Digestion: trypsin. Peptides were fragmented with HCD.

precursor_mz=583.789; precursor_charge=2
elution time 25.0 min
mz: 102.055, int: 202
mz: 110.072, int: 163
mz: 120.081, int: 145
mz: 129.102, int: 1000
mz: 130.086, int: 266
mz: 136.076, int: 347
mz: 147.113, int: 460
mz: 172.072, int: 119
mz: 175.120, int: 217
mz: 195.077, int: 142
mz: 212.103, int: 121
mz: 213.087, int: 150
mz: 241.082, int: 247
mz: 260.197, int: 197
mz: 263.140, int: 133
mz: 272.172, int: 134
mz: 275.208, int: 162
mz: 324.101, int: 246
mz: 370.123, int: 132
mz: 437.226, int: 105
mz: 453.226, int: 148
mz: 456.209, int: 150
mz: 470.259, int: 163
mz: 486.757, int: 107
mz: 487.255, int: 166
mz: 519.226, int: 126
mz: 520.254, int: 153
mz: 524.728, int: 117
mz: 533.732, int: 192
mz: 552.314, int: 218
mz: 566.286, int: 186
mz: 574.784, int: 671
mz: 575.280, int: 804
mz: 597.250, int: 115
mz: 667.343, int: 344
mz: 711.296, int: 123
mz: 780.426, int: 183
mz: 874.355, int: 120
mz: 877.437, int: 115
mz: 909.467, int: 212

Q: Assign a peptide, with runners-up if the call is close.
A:
#1 QEEIDNYKK 99%

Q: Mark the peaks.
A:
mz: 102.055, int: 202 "imm E"
mz: 110.072, int: 163 "unknown"
mz: 120.081, int: 145 "unknown"
mz: 129.102, int: 1000 "y1-H2O"
mz: 130.086, int: 266 "y1-NH3"
mz: 136.076, int: 347 "imm Y"
mz: 147.113, int: 460 "y1"
mz: 172.072, int: 119 "unknown"
mz: 175.120, int: 217 "unknown"
mz: 195.077, int: 142 "unknown"
mz: 212.103, int: 121 "unknown"
mz: 213.087, int: 150 "unknown"
mz: 241.082, int: 247 "b2-NH3"
mz: 260.197, int: 197 "unknown"
mz: 263.140, int: 133 "unknown"
mz: 272.172, int: 134 "unknown"
mz: 275.208, int: 162 "y2"
mz: 324.101, int: 246 "unknown"
mz: 370.123, int: 132 "b3-NH3"
mz: 437.226, int: 105 "unknown"
mz: 453.226, int: 148 "unknown"
mz: 456.209, int: 150 "unknown"
mz: 470.259, int: 163 "unknown"
mz: 486.757, int: 107 "unknown"
mz: 487.255, int: 166 "unknown"
mz: 519.226, int: 126 "unknown"
mz: 520.254, int: 153 "unknown"
mz: 524.728, int: 117 "unknown"
mz: 533.732, int: 192 "unknown"
mz: 552.314, int: 218 "y4"
mz: 566.286, int: 186 "unknown"
mz: 574.784, int: 671 "parent-H2O^2+"
mz: 575.280, int: 804 "parent-NH3^2+"
mz: 597.250, int: 115 "b5-H2O"
mz: 667.343, int: 344 "y5"
mz: 711.296, int: 123 "b6-H2O"
mz: 780.426, int: 183 "y6"
mz: 874.355, int: 120 "b7-H2O"
mz: 877.437, int: 115 "unknown"
mz: 909.467, int: 212 "y7"

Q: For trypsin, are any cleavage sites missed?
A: Missed cleavages: 1; C-terminal to K8.

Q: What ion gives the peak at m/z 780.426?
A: m/z 780.426 is labelled y6, which refers to the last 6 residues (IDNYKK), charge 1+.

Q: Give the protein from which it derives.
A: ELKS/Rab6-interacting/CAST family member 1 (ERC1, Q8IUD2), residues 644 to 652.